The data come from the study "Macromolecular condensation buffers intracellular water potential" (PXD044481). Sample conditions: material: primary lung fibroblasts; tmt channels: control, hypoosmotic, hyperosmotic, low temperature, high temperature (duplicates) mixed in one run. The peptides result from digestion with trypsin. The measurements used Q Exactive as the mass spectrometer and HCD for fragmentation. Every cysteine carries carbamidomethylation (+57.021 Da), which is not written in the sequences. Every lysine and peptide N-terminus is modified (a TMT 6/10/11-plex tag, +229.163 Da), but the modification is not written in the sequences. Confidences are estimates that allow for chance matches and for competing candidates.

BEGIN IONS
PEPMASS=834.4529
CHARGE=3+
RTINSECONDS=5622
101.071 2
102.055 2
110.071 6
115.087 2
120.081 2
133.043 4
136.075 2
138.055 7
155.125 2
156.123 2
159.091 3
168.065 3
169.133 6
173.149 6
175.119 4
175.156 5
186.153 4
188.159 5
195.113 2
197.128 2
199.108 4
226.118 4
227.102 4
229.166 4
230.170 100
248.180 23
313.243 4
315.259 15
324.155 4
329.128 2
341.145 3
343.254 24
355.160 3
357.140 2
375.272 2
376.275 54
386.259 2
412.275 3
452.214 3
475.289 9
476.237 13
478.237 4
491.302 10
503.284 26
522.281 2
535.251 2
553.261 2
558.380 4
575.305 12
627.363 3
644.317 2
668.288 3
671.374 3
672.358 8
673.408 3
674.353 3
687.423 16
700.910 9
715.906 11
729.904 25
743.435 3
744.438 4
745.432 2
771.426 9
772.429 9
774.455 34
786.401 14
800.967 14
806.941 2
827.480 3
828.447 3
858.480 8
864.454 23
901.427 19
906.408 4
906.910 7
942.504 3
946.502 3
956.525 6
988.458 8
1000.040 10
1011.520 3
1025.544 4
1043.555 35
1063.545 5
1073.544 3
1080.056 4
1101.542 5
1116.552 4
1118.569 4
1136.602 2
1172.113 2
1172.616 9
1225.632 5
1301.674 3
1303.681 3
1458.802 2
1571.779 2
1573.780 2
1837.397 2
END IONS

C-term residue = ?
Lysine [K].

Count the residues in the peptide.
Length: 17 residues.

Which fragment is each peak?
y1 +K (376.28), y2 +D (491.30), y4 +PV (687.42), y5 +S (774.46), y7 +GD (946.50), y8 +P (1043.56), y8++ (522.28), y9++ +K (700.91), y11++ +SI (800.97), y12++ +D (858.48), y15++ +PAD (1000.04), y16++ +C (1080.06), b1 +L (343.25), b2 +C (503.28), b4 +PA (671.37), b5 +D (786.40), b6 +D (901.43), b7 +S (988.46), b8 +I (1101.54), b9 +K (1458.80), b9++ (729.90), b11++ +PG (806.94), b12++ +D (864.45), b16++ (1063.55), y8-H2O (1025.54), y14-H2O++ (942.50), a1 (315.26), a2 (475.29), a8 (1073.54), precursor-H2O+++ (828.45), internal PV-CO (169.13), internal PV (197.13), internal CPA (329.13), internal PGDS (357.14), internal PGDSPV (553.26), internal SIK (558.38), internal KPGD (627.36), internal DSIK (673.41), immonium C(cam) (133.04), tag ion (230.17)

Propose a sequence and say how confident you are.
LCPADDSIKPGDSPVDK (99%)